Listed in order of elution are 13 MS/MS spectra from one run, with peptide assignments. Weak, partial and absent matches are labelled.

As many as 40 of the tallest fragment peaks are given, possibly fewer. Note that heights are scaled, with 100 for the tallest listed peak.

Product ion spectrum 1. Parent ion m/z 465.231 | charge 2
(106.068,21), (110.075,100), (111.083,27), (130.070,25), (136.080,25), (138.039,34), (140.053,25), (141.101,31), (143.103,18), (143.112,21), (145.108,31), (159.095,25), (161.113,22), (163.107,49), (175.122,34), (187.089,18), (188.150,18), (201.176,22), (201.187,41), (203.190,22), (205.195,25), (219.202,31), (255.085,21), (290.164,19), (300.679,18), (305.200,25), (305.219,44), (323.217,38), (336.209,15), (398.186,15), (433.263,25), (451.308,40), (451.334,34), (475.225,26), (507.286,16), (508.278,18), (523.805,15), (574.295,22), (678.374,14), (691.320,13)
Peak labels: none
Top hit: unidentified

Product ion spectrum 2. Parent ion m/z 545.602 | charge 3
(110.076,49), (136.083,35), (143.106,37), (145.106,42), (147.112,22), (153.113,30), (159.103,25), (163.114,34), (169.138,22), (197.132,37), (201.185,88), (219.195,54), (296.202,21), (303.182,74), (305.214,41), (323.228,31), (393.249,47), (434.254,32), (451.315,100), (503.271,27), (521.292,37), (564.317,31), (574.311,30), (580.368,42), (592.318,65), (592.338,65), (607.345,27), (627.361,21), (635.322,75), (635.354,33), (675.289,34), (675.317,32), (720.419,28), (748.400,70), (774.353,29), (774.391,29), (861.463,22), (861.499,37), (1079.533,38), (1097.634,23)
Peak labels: none
Top hit: not identified

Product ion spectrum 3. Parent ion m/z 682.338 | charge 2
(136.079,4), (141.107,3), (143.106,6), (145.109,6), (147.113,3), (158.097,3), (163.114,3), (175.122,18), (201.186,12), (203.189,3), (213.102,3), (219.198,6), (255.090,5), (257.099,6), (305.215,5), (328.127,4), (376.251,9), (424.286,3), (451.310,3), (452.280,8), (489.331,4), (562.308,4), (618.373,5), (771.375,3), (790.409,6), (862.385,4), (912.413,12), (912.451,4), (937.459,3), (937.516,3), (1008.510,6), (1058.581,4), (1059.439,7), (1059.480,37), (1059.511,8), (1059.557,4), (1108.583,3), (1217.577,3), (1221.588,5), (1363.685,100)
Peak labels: none
Top hit: no peptide assigned

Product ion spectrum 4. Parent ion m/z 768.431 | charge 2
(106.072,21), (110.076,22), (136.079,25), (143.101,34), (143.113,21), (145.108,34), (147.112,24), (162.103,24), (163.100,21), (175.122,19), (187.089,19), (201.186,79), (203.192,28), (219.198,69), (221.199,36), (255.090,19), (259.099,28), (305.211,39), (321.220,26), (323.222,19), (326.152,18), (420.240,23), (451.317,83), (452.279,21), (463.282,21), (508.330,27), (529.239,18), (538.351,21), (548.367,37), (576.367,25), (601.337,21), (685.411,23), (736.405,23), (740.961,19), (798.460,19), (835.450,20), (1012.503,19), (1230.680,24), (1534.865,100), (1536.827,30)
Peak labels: none
Top hit: not identified

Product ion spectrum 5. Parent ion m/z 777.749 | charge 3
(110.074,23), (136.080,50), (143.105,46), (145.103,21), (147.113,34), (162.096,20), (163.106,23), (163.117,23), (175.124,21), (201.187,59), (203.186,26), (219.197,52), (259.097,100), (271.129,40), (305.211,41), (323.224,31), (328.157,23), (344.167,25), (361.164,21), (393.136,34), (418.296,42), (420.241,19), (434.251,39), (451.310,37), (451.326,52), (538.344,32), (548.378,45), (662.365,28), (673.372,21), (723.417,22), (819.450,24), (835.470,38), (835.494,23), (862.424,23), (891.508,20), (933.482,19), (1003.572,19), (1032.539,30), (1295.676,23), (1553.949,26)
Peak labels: none
Top hit: unidentified

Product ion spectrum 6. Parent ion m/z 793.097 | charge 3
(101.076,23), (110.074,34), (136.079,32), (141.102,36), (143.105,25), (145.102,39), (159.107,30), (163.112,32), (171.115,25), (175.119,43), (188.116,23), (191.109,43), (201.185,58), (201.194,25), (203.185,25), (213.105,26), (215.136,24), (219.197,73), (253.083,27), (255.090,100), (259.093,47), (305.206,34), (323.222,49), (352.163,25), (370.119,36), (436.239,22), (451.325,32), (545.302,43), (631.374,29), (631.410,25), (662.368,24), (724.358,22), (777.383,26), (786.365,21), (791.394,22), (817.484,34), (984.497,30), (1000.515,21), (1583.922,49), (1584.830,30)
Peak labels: none
Top hit: no reliable match

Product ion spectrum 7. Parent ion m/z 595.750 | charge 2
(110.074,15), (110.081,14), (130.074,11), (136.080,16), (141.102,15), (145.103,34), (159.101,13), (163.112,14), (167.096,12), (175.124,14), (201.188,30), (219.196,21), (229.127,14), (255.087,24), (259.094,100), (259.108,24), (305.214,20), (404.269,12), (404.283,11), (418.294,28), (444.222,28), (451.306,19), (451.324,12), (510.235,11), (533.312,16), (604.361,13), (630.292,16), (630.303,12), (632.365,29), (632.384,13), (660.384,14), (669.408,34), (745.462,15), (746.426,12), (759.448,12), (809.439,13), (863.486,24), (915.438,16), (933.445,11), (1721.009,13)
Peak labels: none
Top hit: unassigned

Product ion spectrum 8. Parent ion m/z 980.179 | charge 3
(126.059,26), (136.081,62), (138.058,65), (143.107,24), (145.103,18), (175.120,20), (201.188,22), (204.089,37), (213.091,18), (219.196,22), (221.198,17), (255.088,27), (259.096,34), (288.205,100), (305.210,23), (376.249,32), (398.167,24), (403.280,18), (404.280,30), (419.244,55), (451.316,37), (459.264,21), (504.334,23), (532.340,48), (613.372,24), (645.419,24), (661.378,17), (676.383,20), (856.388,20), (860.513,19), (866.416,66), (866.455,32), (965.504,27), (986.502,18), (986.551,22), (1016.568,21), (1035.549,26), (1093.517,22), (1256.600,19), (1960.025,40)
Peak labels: none
Top hit: no confident match

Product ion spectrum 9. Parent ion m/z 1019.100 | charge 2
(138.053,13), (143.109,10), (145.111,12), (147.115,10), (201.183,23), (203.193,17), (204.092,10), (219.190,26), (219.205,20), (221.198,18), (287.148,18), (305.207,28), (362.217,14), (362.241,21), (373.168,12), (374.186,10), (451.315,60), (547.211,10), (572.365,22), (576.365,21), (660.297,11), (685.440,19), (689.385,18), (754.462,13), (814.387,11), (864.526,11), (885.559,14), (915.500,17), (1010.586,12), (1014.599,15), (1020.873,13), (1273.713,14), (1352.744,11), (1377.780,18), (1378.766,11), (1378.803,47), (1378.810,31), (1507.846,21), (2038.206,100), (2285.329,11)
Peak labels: 451.315 [y1], 572.365 [b3], 362.241 [b1], 685.440 [b4], 1014.599 [b7], 1273.713 [b9], 885.559 [b6], 754.462 [b5-H2O], 1010.586 [precursor-NH3(2+)], 1352.744 [y9]
Top hit: [+304.2054]-GPLLSIEQMEAIK[+304.2054], probability 90%

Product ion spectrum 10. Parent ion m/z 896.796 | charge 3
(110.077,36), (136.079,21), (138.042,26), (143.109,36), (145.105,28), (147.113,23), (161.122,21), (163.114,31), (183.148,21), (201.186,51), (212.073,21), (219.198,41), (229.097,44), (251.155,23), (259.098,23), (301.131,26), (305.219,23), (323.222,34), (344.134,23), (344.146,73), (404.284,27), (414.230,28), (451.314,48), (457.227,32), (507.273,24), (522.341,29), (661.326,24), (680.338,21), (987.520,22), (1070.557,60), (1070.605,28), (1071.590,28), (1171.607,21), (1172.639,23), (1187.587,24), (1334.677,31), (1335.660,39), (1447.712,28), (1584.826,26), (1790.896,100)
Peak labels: none
Top hit: unknown

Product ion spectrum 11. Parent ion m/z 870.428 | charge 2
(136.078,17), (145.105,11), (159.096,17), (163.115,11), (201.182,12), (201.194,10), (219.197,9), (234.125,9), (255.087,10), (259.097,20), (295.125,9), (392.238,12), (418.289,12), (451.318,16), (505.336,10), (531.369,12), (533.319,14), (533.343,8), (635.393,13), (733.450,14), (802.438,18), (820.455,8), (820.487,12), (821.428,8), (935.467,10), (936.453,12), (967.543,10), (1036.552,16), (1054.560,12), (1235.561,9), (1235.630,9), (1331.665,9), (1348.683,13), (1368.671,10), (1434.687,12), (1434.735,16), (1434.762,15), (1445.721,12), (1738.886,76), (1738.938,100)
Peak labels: none
Top hit: no confident match

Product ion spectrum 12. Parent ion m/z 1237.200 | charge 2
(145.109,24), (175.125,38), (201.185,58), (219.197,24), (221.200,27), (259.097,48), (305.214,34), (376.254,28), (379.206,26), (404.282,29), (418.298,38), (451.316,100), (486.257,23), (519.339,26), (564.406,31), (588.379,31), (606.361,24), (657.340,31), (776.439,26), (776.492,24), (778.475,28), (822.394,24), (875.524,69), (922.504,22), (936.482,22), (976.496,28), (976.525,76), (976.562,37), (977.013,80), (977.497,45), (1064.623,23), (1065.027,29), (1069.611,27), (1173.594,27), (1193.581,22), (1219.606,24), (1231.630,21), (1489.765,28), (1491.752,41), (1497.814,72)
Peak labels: none
Top hit: none found

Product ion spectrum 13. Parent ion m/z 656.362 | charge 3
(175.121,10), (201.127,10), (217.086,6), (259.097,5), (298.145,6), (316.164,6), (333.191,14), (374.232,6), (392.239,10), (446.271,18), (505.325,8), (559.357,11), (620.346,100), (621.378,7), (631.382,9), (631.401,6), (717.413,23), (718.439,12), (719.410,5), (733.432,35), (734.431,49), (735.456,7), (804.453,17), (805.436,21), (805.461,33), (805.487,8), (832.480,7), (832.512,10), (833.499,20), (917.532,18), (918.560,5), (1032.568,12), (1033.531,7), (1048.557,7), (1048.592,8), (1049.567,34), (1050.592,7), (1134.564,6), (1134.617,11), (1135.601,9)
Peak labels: none
Top hit: unknown
Several fragments fit a peptide of similar m/z: [+304.2054]-SLDLVTDLSSALLGTR [z=3] - 446.271 [y4], 505.325 [b2], 559.357 [y5], 804.453 [y8], 832.512 [b5], 1032.568 [y10]

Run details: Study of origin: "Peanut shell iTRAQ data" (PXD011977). Sample source (organism): Arachis hypogaea. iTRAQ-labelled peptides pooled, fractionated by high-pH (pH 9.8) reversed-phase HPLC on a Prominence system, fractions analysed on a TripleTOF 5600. Sample details: run type: fraction series; material: shell; extract: high-pH reversed-phase peptide fraction; itraq channels: mixed treatment conditions. The digest was prepared with trypsin. Recorded on TripleTOF 5600.